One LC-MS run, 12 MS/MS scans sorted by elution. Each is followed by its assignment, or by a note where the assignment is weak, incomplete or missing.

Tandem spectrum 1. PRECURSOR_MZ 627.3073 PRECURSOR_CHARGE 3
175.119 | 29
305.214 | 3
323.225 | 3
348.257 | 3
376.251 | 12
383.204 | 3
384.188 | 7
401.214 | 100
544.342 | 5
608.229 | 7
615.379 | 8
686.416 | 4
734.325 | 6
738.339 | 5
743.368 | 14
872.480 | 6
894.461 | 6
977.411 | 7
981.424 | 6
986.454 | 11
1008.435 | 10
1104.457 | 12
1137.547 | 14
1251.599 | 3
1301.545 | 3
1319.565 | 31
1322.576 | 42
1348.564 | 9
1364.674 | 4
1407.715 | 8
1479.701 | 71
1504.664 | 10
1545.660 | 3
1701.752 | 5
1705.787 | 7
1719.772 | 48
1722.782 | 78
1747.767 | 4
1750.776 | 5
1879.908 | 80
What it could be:
- [TMTpro]-APAAAADAGDVQDPER and a sodium ion in place of a proton (+21.982 Da), position not fixed by the fragments, 0.90
Organism: Rattus norvegicus
Ion assignments: [(175.12, "y1 +R"), (401.21, "y3 +PE"), (743.37, "y6 +VQD"), (986.45, "y9 +AGD"), (1504.66, "y15"), (376.25, "b1 +[TMTpro]-A"), (544.34, "b3 +PA"), (615.38, "b4 +A"), (686.42, "b5 +A"), (894.46, "b7 +AD[Cation:Na]"), (1137.55, "b10 +AGD"), (1364.67, "b12 +VQ"), (1479.70, "b13 +D"), (1705.79, "b15 +PE"), (383.20, "y3-H2O"), (384.19, "y3-NH3"), (348.26, "a1"), (1879.91, "parent"), (305.21, "tag ion")]

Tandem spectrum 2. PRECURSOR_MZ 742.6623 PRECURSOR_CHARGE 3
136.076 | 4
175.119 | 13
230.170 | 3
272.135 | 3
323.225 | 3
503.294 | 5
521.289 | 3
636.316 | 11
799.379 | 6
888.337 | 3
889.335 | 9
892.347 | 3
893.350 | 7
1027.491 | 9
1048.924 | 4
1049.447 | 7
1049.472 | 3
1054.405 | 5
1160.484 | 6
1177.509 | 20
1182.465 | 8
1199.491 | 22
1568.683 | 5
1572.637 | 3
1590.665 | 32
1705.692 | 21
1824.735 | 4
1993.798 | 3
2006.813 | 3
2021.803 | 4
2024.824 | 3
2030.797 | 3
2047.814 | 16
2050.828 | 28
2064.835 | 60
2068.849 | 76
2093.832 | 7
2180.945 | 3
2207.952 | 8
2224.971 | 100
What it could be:
- [TMTpro]-TDDYLDQPC[Carbamidomethyl]C[Carbamidomethyl]ETINR and a sodium ion in place of a proton (+21.982 Da), position not fixed by the fragments, 0.90
Organism: Rattus norvegicus
Ion assignments: [(175.12, "y1 +R"), (503.29, "y4 +TIN"), (1049.45, "y8"), (1590.67, "y12"), (1705.69, "y13 +D"), (521.29, "b2 +[TMTpro]-TD"), (636.32, "b3 +D"), (799.38, "b4 +Y"), (1049.47, "b6 +LD[Cation:Na]"), (1824.74, "b12"), (272.14, "y2-NH3"), (136.08, "imm Y")]

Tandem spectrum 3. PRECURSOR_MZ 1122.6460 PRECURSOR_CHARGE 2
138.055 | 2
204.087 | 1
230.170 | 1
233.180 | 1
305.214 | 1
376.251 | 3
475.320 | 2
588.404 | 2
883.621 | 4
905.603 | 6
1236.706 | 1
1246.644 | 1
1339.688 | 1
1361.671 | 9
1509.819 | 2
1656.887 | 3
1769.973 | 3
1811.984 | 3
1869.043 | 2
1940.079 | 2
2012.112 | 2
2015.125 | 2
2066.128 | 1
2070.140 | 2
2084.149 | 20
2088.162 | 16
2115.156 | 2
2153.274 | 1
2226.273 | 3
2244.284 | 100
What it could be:
- [TMTpro]-AVLFC[Carbamidomethyl]LSEDK[TMTpro]K[TMTpro] and a sodium ion in place of a proton (+21.982 Da), position not fixed by the fragments, 0.90
Ion assignments: [(883.62, "y2 +K[TMTpro]K[TMTpro]"), (1236.71, "y5 +SE[Cation:Na]D"), (1509.82, "y7 +C[Carbamidomethyl]L"), (1656.89, "y8 +F"), (1769.97, "y9 +L"), (1869.04, "y10 +V"), (376.25, "b1 +[TMTpro]-A"), (475.32, "b2 +V"), (588.40, "b3 +L"), (1246.64, "b8"), (1361.67, "b9 +D"), (2244.28, "parent"), (305.21, "tag ion")]

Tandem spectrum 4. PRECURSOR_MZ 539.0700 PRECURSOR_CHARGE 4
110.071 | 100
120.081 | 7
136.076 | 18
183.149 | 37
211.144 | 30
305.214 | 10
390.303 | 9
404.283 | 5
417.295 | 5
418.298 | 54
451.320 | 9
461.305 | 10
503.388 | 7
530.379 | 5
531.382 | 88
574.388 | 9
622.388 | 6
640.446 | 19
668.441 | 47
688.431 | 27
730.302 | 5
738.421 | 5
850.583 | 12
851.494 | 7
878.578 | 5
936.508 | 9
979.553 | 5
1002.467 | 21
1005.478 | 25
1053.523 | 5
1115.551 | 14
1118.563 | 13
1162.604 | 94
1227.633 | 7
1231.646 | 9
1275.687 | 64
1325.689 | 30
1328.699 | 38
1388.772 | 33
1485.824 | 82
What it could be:
- [TMTpro]-LLHPIIPEQSTFK[TMTpro], carrying a sodium ion in place of a proton (+21.982 Da) at an undetermined site, 0.90
Organism: Rattus norvegicus
Ion assignments: [(451.32, "y1 +K[TMTpro]"), (1162.60, "y7"), (1275.69, "y8 +I"), (1388.77, "y9 +I"), (1485.82, "y10 +P"), (418.30, "b1 +[TMTpro]-L"), (531.38, "b2 +L"), (668.44, "b3 +H"), (878.58, "b5 +PI"), (390.30, "a1"), (503.39, "a2"), (640.45, "a3"), (850.58, "a5"), (183.15, "internal PI-CO"), (211.14, "internal PI"), (110.07, "imm H"), (120.08, "imm F"), (305.21, "tag ion")]

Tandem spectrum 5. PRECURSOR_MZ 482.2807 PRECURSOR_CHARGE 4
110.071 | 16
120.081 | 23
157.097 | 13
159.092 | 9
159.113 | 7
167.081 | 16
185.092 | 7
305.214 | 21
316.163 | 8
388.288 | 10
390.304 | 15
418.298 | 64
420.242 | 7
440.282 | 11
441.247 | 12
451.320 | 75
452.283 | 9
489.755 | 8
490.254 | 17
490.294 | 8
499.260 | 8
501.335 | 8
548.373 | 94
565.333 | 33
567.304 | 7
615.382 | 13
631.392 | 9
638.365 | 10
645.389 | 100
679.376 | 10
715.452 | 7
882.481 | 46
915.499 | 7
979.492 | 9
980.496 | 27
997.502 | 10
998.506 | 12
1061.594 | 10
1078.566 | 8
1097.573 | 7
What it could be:
- [TMTpro]-IM[Oxidation]NT[Dehydrated]FSVVPSPK[TMTpro], 0.15
- [TMTpro]-IM[Oxidation]NTFS[Dehydrated]VVPSPK[TMTpro], 0.10
- [TMTpro]-IM[Oxidation]NTFSVVPS[Dehydrated]PK[TMTpro], 0.10
Ion assignments, taking the likeliest candidate: [(451.32, "y1 +K[TMTpro]"), (548.37, "y2 +P"), (418.30, "b1 +[TMTpro]-I"), (565.33, "b2 +M[Oxidation]"), (679.38, "b3 +N"), (501.34, "b2-CH4SO"), (615.38, "b3-CH4SO"), (979.49, "b6-NH3"), (390.30, "a1"), (157.10, "internal PS-CO"), (167.08, "internal PS-H2O"), (185.09, "internal PS"), (120.08, "imm F"), (305.21, "tag ion")]

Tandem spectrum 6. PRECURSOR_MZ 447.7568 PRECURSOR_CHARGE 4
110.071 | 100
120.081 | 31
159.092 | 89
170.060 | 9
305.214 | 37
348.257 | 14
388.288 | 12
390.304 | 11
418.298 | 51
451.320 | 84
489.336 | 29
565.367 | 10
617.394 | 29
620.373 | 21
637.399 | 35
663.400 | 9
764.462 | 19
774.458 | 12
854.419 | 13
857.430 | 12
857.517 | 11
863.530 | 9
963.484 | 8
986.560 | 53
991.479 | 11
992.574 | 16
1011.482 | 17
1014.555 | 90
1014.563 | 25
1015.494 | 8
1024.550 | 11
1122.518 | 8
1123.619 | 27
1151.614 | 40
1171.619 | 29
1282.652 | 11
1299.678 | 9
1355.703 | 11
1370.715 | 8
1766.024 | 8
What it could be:
- [TMTpro]-LAQFVEHWK[TMTpro] with a sodium ion in place of a proton (+21.982 Da); the site is not settled, 0.90
Ion assignments: [(451.32, "y1 +K[TMTpro]"), (637.40, "y2 +W"), (774.46, "y3 +H"), (1024.55, "y5 +VE[Cation:Na]"), (1171.62, "y6 +F"), (1299.68, "y7 +Q"), (1370.72, "y8 +A"), (418.30, "b1 +[TMTpro]-L"), (489.34, "b2 +A"), (617.39, "b3 +Q"), (764.46, "b4 +F"), (863.53, "b5 +V"), (1014.56, "b6 +E[Cation:Na]"), (1151.61, "b7 +H"), (620.37, "y2-NH3"), (1282.65, "y7-NH3"), (390.30, "a1"), (986.56, "a6"), (1123.62, "a7"), (110.07, "imm H"), (120.08, "imm F"), (159.09, "imm W"), (305.21, "tag ion")]

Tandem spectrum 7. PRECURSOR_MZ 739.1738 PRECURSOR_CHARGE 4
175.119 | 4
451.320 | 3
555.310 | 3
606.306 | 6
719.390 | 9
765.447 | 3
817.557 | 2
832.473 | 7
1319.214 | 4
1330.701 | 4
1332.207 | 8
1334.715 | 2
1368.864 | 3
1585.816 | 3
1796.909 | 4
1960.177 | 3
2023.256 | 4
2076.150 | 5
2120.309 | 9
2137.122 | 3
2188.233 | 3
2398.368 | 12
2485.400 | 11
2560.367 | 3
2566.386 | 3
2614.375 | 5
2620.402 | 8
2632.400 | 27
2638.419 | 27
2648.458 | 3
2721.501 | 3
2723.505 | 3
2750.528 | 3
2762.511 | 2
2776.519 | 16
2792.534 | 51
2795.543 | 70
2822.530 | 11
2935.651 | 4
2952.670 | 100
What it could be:
- [TMTpro]-YSPLITINENNPNLINPIK[TMTpro]R and a sodium ion in place of a proton (+21.982 Da), position not fixed by the fragments, 0.40
Ion assignments: [(175.12, "y1 +R"), (817.56, "y4 +PIK[TMTpro]"), (1368.86, "y9"), (2076.15, "y15"), (555.31, "b2 +[TMTpro]-YS"), (765.45, "b4 +PL"), (1585.82, "b11"), (1796.91, "b13 +PN"), (2137.12, "b16 +LIN")]

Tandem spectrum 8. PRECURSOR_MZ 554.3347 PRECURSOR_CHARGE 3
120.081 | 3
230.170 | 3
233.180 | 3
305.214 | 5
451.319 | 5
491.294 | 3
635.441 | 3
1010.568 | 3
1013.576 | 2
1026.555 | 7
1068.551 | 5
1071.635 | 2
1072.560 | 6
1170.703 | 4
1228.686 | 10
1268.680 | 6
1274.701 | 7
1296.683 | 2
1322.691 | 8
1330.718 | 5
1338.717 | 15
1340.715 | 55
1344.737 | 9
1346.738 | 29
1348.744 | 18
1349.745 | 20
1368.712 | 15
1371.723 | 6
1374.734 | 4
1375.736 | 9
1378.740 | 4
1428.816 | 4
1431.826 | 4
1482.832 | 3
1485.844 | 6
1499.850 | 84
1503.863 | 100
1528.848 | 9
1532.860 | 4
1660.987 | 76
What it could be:
- [TMTpro]-WVTALELAK[TMTpro] plus a sodium ion in place of a proton (+21.982 Da), site not determined, 0.40
Ion assignments: [(451.32, "y1 +K[TMTpro]"), (635.44, "y3 +LA"), (1071.64, "y7"), (1170.70, "y8 +V"), (491.29, "b1 +[TMTpro]-W"), (1026.56, "b6"), (1660.99, "parent"), (305.21, "tag ion")]

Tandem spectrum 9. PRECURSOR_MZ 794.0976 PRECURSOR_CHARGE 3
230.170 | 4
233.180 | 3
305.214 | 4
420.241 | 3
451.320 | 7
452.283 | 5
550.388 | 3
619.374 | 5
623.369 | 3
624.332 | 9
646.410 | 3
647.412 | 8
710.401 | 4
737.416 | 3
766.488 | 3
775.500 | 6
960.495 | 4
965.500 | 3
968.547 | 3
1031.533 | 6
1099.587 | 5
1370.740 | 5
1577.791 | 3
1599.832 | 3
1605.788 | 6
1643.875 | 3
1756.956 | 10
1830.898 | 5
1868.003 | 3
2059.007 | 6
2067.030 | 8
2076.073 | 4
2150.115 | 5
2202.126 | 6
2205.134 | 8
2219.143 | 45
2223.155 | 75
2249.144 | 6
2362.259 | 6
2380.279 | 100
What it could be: unknown

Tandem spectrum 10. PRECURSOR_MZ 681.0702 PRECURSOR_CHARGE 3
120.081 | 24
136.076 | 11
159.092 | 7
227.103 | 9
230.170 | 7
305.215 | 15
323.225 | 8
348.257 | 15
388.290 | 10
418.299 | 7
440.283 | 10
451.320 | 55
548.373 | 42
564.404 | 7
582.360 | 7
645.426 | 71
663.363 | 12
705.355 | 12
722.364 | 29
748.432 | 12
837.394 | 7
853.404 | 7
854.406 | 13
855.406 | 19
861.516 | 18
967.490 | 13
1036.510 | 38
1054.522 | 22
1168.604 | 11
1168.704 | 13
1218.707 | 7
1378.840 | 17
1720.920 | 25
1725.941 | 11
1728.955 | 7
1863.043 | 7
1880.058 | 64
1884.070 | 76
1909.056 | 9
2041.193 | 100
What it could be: no reliable match

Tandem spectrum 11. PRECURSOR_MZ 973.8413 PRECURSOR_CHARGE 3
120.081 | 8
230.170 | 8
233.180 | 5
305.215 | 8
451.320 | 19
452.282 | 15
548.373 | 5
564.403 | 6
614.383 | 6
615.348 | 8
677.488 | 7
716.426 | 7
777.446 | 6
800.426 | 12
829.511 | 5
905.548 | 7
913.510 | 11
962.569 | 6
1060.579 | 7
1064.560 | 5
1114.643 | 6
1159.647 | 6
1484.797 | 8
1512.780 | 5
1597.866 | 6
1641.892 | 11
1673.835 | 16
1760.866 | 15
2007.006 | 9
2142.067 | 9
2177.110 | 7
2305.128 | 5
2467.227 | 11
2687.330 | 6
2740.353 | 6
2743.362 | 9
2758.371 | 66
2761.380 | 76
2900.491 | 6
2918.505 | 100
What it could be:
- [TMTpro]-FYQGIFVSPFLTETGEYYK[TMTpro] and a sodium ion in place of a proton (+21.982 Da), position not fixed by the fragments, 0.90
Ion assignments: [(451.32, "y1 +K[TMTpro]"), (614.38, "y2 +Y"), (777.45, "y3 +Y"), (1064.56, "y6 +TGE"), (1673.84, "y11"), (1760.87, "y12 +S"), (2007.01, "y14 +FV"), (2177.11, "y16 +GI"), (452.28, "b1 +[TMTpro]-F"), (615.35, "b2 +Y"), (800.43, "b4 +QG"), (913.51, "b5 +I"), (1060.58, "b6 +F"), (1159.65, "b7 +V"), (120.08, "imm F"), (305.22, "tag ion")]

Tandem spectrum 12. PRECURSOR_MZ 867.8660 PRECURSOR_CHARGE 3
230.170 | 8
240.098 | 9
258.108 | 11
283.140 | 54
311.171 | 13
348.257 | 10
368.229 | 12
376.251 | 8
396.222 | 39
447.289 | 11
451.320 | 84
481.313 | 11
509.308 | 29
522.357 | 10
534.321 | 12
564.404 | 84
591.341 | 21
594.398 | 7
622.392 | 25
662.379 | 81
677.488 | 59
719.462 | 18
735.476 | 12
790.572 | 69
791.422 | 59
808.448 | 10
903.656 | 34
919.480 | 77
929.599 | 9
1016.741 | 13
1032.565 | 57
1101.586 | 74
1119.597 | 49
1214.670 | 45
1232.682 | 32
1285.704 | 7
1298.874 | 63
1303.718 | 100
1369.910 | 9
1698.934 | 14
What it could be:
- [TMTpro]-AASGAEQLSLAPGQLILILK[TMTpro], 0.99
Modified residues: a TMTpro tag on the N-terminus and a TMTpro tag on K20 | Organism: Rattus norvegicus | Residues the ladder does not order: P12-Q14
Ion assignments: [(451.32, "y1 +K[TMTpro]"), (564.40, "y2 +L"), (677.49, "y3 +I"), (790.57, "y4 +L"), (903.66, "y5 +I"), (1016.74, "y6 +L"), (1298.87, "y9 +PGQ"), (1369.91, "y10 +A"), (376.25, "b1 +[TMTpro]-A"), (447.29, "b2 +A"), (534.32, "b3 +S"), (591.34, "b4 +G"), (662.38, "b5 +A"), (791.42, "b6 +E"), (919.48, "b7 +Q"), (1032.57, "b8 +L"), (1119.60, "b9 +S"), (1232.68, "b10 +L"), (1303.72, "b11 +A"), (1698.93, "b15"), (1101.59, "b9-H2O"), (1214.67, "b10-H2O"), (1285.70, "b11-H2O"), (348.26, "a1"), (240.10, "internal EQ-H2O"), (258.11, "internal EQ"), (283.14, "internal PGQ"), (396.22, "internal PGQL"), (509.31, "internal PGQLI"), (622.39, "internal PGQLIL")]

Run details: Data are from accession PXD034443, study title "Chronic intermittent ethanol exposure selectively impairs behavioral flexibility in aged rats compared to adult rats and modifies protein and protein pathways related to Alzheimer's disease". Sample from Rattus norvegicus. Recorded for this sample: material: hippocampus; time: aged (70 weeks old at start); tmt mix: ethanol gavage and water gavage rats; fraction: 5. The protein sample was treated with trypsin for digestion. Instrument = Q Exactive HF.